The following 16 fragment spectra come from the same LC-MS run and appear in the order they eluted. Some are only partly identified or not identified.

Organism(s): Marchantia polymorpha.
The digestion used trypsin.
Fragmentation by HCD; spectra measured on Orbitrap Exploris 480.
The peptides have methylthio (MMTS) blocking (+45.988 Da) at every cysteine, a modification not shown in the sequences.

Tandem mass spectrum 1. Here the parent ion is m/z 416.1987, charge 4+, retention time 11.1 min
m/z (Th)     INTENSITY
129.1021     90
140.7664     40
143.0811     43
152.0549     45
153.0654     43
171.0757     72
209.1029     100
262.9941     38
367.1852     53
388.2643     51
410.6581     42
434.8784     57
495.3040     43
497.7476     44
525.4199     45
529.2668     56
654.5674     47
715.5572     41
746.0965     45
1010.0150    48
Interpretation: not identified

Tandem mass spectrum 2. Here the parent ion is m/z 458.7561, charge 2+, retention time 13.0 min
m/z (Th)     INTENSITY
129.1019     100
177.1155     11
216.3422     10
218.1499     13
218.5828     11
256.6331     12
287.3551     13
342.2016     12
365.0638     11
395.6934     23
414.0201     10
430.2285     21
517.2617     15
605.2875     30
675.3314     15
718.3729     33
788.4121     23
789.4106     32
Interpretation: KLSASPDAK
Est. probability: 95%
Alternative assignments: none in contention
Modifications: none; Elemental formula: C39H69N11O14; Calculated monoisotopic mass: 915.5025 Da; Error: -5.3 ppm; Taxon: Marchantia polymorpha
Ions assigned: 218.1499 (y2), 430.2285 (y4), 517.2617 (y5), 675.3314 (y7), 788.4121 (y8), 129.1019 (y1-18)

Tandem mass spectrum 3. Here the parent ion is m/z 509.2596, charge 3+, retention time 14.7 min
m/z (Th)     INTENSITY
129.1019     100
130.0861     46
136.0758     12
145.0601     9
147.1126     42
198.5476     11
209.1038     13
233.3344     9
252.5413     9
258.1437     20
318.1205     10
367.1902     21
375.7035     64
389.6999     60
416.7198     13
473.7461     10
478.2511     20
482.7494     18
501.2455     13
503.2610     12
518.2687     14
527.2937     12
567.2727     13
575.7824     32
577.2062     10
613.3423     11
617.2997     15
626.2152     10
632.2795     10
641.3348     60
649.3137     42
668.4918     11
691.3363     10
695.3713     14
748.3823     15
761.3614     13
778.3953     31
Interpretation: RIEQNHVSADTQK
Est. probability: 99%
Alternative assignments: none in contention
Modifications: none; Elemental formula: C62H104N22O23; Calculated monoisotopic mass: 1524.7645 Da; Error: -4.9 ppm
Ions assigned: 147.1126 (y1), 649.3137 (y6), 748.3823 (y7), 527.2937 (b4), 641.3348 (b5), 778.3953 (b6), 389.6999 (b6(2+)), 482.7494 (b8(2+)), 518.2687 (b9(2+)), 575.7824 (b10(2+)), 129.1019 (y1-18), 130.0861 (y1-17), 258.1437 (y2-17), 761.3614 (b6-17), 473.7461 (b8-18(2+)), 567.2727 (b10-17(2+)), 617.2997 (b11-18(2+)), 613.3423 (a5), 503.2610 (p-18(3+))

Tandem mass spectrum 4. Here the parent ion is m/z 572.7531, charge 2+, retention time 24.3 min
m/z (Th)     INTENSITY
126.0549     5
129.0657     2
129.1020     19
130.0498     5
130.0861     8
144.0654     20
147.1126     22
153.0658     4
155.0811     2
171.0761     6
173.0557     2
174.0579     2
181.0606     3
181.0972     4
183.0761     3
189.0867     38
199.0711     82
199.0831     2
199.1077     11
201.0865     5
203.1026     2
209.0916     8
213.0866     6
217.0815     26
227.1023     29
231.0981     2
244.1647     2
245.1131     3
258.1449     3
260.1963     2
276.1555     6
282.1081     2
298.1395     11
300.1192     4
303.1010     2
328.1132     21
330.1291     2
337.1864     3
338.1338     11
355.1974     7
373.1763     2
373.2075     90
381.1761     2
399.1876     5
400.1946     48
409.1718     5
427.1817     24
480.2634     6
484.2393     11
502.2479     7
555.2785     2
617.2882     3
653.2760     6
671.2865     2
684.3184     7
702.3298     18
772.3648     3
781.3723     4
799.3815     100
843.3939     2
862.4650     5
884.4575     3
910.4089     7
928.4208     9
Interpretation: DTEPEAEPEK
Est. probability: 99%
Alternative assignments: none in contention
Modifications: none; Elemental formula: C47H73N11O22; Calculated monoisotopic mass: 1143.4932 Da; Error: -1.3 ppm; Taxon: Marchantia polymorpha
Ions assigned: 147.1126 (y1), 276.1555 (y2), 373.2075 (y3), 502.2479 (y4), 702.3298 (y6), 799.3815 (y7), 400.1946 (y7(2+)), 928.4208 (y8), 217.0815 (b2), 129.1020 (y1-18), 130.0861 (y1-17), 258.1449 (y2-18), 355.1974 (y3-18), 484.2393 (y4-18), 555.2785 (y5-18), 684.3184 (y6-18), 781.3723 (y7-18), 910.4089 (y8-18), 199.0711 (b2-18), 328.1132 (b3-18), 189.0867 (a2), 183.0761 (int. EA-18), 199.1077 (int. EP-28), 201.0865 (int. EA), 203.1026 (int. TE-28), 209.0916 (int. EP-18), 213.0866 (int. TE-18), 227.1023 (int. EP), 231.0981 (int. TE), 298.1395 (int. PEA), 330.1291 (int. EAE), 427.1817 (int. EPEA), 653.2760 (int. PEAEPE)

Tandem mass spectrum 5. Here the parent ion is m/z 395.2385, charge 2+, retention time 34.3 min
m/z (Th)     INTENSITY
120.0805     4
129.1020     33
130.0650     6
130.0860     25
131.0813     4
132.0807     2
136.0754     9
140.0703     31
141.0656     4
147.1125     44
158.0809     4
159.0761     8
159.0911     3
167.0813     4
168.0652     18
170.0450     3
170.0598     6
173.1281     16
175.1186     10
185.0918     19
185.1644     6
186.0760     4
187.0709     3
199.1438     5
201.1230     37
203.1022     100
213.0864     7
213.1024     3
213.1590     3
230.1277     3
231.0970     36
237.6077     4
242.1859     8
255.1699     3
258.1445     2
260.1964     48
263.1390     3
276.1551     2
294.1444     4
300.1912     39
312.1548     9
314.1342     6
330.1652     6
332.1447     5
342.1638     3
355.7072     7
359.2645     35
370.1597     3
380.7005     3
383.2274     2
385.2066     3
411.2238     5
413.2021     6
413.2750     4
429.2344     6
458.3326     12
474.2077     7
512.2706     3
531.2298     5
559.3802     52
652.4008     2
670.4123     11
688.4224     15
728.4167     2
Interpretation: TETVVLK
Est. probability: 98%
Alternative assignments: none in contention
Modifications: none; Elemental formula: C35H64N8O12; Calculated monoisotopic mass: 788.4644 Da; Error: -2.4 ppm; Taxon: Marchantia polymorpha
Ions assigned: 147.1125 (y1), 260.1964 (y2), 359.2645 (y3), 458.3326 (y4), 559.3802 (y5), 688.4224 (y6), 231.0970 (b2), 332.1447 (b3), 129.1020 (y1-18), 130.0860 (y1-17), 242.1859 (y2-18), 670.4123 (y6-18), 213.0864 (b2-18), 314.1342 (b3-18), 413.2021 (b4-18), 512.2706 (b5-18), 203.1022 (a2), 173.1281 (int. TV-28), 185.1644 (int. VL-28), 199.1438 (int. VV), 201.1230 (int. TV), 213.1590 (int. VL), 300.1912 (int. TVV), 312.1548 (int. ETV-18), 330.1652 (int. ETV), 413.2750 (int. TVVL), 429.2344 (int. ETVV)

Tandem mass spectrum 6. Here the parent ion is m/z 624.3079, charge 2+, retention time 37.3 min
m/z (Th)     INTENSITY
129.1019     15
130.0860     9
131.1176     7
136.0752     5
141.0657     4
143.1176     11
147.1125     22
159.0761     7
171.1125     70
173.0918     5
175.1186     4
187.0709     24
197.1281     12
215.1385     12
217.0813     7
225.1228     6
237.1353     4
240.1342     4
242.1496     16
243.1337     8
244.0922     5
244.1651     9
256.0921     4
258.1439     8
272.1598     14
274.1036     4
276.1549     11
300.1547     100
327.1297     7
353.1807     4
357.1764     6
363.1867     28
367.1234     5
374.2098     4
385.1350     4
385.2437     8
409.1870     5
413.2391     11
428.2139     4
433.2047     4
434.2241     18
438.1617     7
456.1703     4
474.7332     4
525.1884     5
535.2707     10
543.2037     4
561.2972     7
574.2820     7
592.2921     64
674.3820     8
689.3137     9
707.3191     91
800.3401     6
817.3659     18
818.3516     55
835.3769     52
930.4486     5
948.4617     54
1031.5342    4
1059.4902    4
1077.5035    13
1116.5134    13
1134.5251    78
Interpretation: TDDELIKEER
Est. probability: 50%
Alternative assignments: none in contention
Ions assigned: 175.1186 (y1), 433.2047 (y3), 561.2972 (y4), 674.3820 (y5), 1031.5342 (y8), 217.0813 (b2)

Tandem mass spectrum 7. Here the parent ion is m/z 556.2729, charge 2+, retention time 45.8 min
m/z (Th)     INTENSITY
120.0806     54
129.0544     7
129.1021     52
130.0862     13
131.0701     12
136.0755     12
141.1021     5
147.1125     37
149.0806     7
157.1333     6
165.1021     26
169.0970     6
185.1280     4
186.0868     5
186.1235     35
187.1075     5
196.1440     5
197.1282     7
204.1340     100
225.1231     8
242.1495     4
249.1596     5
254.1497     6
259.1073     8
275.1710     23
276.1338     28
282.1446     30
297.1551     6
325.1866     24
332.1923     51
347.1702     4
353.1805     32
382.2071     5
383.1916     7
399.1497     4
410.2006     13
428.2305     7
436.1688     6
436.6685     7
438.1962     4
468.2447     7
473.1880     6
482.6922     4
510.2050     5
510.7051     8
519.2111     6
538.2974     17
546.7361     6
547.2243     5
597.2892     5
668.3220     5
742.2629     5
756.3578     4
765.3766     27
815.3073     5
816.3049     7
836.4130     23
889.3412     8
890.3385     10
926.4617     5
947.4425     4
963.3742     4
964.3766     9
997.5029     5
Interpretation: FQAPAEGTYK
Est. probability: 98%
Alternative assignments: none in contention
Modifications: none; Elemental formula: C51H74N12O16; Calculated monoisotopic mass: 1110.5346 Da; Error: -3.0 ppm
Ions assigned: 147.1125 (y1), 468.2447 (y4), 597.2892 (y5), 668.3220 (y6), 765.3766 (y7), 383.1916 (y7(2+)), 836.4130 (y8), 276.1338 (b2), 347.1702 (b3), 129.1021 (y1-18), 130.0862 (y1-17), 410.2006 (y8-17(2+)), 259.1073 (b2-17), 297.1551 (int. QAP), 120.0806 (Imm-F), 136.0755 (Imm-Y)

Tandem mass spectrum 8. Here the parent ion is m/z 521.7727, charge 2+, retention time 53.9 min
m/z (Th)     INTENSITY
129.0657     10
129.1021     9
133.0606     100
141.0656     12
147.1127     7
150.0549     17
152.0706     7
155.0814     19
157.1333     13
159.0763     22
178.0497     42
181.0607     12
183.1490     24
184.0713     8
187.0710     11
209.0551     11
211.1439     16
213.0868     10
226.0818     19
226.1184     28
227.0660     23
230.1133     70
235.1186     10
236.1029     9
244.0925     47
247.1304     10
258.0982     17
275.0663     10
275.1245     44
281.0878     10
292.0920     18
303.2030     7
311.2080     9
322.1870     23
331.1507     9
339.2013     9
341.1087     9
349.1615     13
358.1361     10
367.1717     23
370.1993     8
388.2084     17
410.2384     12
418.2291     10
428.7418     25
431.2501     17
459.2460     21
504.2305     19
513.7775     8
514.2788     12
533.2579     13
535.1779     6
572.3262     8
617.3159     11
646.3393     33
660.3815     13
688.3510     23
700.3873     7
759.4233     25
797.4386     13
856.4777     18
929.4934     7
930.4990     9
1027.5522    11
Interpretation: GEPLIDDGVK
Est. probability: 98%
Alternative assignments: none in contention
Modifications: none; Elemental formula: C45H75N11O17; Calculated monoisotopic mass: 1041.5342 Da; Error: -3.3 ppm; Taxon: Marchantia polymorpha
Ions assigned: 147.1127 (y1), 303.2030 (y3), 418.2291 (y4), 533.2579 (y5), 646.3393 (y6), 759.4233 (y7), 856.4777 (y8), 428.7418 (y8(2+)), 187.0710 (b2), 129.1021 (y1-18), 159.0763 (a2)

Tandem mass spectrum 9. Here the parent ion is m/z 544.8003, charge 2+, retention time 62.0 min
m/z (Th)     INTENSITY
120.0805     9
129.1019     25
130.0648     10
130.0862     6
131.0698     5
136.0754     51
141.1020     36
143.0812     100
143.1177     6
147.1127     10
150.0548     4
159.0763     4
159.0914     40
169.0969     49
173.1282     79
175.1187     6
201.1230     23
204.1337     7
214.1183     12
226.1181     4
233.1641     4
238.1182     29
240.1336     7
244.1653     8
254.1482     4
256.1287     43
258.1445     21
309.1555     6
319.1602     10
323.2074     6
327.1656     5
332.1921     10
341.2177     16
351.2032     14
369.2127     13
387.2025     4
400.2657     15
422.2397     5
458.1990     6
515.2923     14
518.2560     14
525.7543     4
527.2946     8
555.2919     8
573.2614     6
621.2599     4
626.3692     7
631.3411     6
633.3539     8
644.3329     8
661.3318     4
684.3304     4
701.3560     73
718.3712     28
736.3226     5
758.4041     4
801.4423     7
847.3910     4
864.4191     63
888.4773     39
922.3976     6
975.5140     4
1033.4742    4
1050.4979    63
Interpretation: SLGLSLGEGQK
Est. probability: 95%
Alternative assignments: none in contention
Modifications: none; Elemental formula: C46H81N13O17; Calculated monoisotopic mass: 1087.5873 Da; Error: -1.2 ppm; Taxon: Marchantia polymorpha
Ions assigned: 147.1127 (y1), 332.1921 (y3), 518.2560 (y5), 631.3411 (y6), 718.3712 (y7), 888.4773 (y9), 201.1230 (b2), 258.1445 (b3), 129.1019 (y1-18), 130.0862 (y1-17), 240.1336 (b3-18), 173.1282 (a2)
Looks chimeric with: AAAPASIWYGEDRPK, charge 3, m/z 544.61; its peaks: 143.0812 (b2), 214.1183 (b3), 244.1653 (y2), 400.2657 (y3), 515.2923 (y4), 644.3329 (y5), 701.3560 (y6), 864.4191 (y7), 1050.4979 (y8)

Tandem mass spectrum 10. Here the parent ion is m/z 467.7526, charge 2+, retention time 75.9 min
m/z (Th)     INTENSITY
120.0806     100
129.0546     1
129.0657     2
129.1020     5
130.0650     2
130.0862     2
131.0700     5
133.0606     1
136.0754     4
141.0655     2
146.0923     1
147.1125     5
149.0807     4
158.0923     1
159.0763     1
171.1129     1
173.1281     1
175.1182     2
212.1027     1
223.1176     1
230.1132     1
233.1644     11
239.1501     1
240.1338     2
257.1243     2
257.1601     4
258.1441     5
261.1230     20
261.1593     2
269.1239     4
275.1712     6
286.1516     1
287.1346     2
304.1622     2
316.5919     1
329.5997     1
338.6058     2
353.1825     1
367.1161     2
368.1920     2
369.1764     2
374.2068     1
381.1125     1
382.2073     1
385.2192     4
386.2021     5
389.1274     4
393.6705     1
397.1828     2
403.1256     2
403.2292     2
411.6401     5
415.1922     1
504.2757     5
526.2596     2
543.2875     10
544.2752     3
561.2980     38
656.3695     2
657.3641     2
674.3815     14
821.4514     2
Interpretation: (+42.01)-AFLGTQQK
Est. probability: 99%
Alternative assignments: none in contention
Modifications: acetylation on the N-terminus; Elemental formula: C42H67N11O13; Calculated monoisotopic mass: 933.4920 Da; Error: -1.4 ppm; Taxon: Marchantia polymorpha
Ions assigned: 147.1125 (y1), 275.1712 (y2), 403.2292 (y3), 504.2757 (y4), 561.2980 (y5), 674.3815 (y6), 821.4514 (y7), 261.1230 (b2), 374.2068 (b3), 129.1020 (y1-18), 130.0862 (y1-17), 257.1601 (y2-18), 258.1441 (y2-17), 385.2192 (y3-18), 386.2021 (y3-17), 543.2875 (y5-18), 544.2752 (y5-17), 656.3695 (y6-18), 141.0655 (int. GT-18), 159.0763 (int. GT), 171.1129 (int. LG), 212.1027 (int. TQ-18), 230.1132 (int. TQ), 233.1644 (int. FL-28), 257.1243 (int. QQ), 261.1593 (int. FL), 269.1239 (int. GTQ-18), 287.1346 (int. GTQ), 415.1922 (int. GTQQ), 120.0806 (Imm-F)

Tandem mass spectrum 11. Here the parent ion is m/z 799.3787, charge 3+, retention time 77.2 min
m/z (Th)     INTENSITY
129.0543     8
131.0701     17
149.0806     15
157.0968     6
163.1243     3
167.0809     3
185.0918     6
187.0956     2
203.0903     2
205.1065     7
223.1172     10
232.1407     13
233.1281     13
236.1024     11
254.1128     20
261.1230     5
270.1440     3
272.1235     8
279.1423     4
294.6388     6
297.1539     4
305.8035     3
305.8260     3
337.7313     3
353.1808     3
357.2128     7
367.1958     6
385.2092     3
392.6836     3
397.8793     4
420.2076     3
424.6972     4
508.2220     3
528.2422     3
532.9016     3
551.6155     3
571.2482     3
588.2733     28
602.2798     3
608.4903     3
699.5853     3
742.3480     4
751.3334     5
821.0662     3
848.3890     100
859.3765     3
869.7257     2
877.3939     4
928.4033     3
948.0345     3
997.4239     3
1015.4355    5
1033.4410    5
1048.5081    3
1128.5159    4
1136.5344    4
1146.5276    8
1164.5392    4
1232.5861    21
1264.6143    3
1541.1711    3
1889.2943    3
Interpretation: LSSAGADSTSSSIPSSIPYPSGDGR
Est. probability: 90%
Alternative assignments: none in contention
Modifications: none; Elemental formula: C99H158N28O41; Calculated monoisotopic mass: 2395.1139 Da; Error: +0.1 ppm; Taxon: Marchantia polymorpha
Ions assigned: 232.1407 (y2), 588.2733 (y6), 294.6388 (y6(2+)), 751.3334 (y7), 848.3890 (y8), 424.6972 (y8(2+)), 1048.5081 (y10), 1232.5861 (y12), 602.2798 (b7), 877.3939 (b10), 1164.5392 (b13), 571.2482 (y6-17), 270.1440 (b3-18), 859.3765 (b10-18), 1033.4410 (b12-18), 1146.5276 (b13-18), 157.0968 (int. PS-28), 167.0809 (int. PS-18), 185.0918 (int. PS), 233.1281 (int. PY-28), 254.1128 (int. PSS-18), 261.1230 (int. PY), 272.1235 (int. PSS), 385.2092 (int. SSIP)

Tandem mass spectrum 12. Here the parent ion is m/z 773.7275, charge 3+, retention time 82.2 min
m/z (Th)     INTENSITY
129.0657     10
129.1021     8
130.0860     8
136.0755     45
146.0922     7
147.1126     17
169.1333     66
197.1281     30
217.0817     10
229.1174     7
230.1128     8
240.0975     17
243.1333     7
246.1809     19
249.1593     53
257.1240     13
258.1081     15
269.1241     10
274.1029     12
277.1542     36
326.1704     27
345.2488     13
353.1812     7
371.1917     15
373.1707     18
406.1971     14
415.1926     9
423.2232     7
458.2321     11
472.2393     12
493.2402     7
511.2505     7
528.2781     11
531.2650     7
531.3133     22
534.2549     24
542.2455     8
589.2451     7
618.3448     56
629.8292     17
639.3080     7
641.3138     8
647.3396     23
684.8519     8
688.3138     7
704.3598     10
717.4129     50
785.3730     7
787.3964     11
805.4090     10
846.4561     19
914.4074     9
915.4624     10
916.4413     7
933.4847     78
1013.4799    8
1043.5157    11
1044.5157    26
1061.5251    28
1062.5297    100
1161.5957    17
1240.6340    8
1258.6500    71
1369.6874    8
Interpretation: unknown

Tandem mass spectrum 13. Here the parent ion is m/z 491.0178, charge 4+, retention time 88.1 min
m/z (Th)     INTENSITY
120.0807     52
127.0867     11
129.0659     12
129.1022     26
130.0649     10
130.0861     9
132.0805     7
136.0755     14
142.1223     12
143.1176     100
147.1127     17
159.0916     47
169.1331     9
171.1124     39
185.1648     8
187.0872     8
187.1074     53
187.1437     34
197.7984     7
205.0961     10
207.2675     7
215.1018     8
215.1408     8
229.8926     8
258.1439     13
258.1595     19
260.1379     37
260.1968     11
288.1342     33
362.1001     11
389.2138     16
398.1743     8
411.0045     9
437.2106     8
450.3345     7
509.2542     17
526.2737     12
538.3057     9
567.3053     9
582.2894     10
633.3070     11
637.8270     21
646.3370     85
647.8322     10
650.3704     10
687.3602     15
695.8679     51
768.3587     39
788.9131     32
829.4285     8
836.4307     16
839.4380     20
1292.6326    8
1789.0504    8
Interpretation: AVITWVPRPGQMVHNQK
Est. probability: 99%
Alternative assignments: none in contention
Modifications: none; Elemental formula: C88H141N27O22S; Calculated monoisotopic mass: 1960.0465 Da; Error: -2.3 ppm
Ions assigned: 147.1127 (y1), 389.2138 (y3), 526.2737 (y4), 646.3370 (y11(2+)), 695.8679 (y12(2+)), 788.9131 (y13(2+)), 839.4380 (y14(2+)), 171.1124 (b2), 129.1022 (y1-18), 130.0861 (y1-17), 258.1439 (y2-17), 637.8270 (y11-17(2+)), 687.3602 (y12-17(2+)), 143.1176 (a2), 187.1437 (int. IT-28), 215.1408 (int. IT), 260.1379 (int. TW-28), 288.1342 (int. TW), 159.0916 (Imm-W)

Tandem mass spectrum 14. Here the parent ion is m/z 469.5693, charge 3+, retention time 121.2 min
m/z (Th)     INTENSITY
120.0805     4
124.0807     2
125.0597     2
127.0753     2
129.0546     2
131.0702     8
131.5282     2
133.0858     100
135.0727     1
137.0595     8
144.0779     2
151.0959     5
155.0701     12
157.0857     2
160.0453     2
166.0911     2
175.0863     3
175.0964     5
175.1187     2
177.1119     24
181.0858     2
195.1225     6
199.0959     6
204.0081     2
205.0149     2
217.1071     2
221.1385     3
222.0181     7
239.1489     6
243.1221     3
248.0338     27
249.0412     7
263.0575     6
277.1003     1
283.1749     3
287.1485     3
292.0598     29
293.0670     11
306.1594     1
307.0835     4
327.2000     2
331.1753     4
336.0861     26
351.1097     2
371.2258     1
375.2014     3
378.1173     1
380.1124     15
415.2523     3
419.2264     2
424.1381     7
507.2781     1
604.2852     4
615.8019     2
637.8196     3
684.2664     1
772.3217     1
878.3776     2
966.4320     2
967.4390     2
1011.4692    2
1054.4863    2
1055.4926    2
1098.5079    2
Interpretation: unidentified

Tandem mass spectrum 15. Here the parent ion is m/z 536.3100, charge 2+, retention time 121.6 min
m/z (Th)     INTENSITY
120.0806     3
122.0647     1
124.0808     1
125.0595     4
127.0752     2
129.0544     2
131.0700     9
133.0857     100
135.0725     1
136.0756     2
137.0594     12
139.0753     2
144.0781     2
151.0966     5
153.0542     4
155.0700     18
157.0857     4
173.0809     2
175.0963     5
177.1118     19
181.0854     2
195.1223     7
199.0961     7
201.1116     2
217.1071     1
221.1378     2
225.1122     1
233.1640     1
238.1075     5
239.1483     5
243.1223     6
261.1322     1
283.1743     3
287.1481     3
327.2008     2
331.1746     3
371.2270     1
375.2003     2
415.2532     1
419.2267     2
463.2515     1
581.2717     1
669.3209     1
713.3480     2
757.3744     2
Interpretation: no confident match

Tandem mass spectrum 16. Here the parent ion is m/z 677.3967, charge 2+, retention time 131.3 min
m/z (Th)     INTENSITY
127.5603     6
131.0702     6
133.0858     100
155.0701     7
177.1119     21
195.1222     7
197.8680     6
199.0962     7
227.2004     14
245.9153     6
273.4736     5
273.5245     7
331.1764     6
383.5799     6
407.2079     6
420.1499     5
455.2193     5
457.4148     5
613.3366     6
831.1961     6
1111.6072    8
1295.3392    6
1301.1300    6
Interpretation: no peptide assigned